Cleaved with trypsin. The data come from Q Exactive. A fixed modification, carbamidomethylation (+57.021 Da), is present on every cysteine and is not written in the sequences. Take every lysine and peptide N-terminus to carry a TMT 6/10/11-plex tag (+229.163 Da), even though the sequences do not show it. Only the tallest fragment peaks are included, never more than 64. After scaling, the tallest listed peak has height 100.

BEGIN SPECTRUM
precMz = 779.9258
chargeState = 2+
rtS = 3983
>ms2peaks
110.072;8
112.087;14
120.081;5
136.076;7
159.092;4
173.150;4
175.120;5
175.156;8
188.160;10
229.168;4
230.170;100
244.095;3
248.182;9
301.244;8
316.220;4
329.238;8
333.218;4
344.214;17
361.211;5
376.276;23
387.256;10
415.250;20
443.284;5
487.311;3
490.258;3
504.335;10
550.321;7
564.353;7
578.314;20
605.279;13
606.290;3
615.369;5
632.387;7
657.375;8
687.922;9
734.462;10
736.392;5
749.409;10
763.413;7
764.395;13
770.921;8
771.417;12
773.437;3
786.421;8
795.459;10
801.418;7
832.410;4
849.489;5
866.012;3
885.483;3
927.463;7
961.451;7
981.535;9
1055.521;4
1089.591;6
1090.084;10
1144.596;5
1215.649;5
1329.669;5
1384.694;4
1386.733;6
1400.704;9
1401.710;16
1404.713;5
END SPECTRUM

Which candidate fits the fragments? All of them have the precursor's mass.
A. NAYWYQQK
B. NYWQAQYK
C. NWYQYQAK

Option A.

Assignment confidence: 99%
Identified fragments:
mz,ion
230.170,tag ion
376.276,y1
578.314,b3
415.250,b2
344.214,b1
764.395,b4
771.417,precursor-NH3^2
504.335,y2
387.256,a2
795.459,y4
981.535,y5
770.921,precursor-H2O^2
136.076,immonium Y
927.463,b5
550.321,a3
632.387,y3
1215.649,y7
1144.596,y6
615.369,y3-NH3
1055.521,b6
159.092,immonium W
316.220,a1
487.311,y2-NH3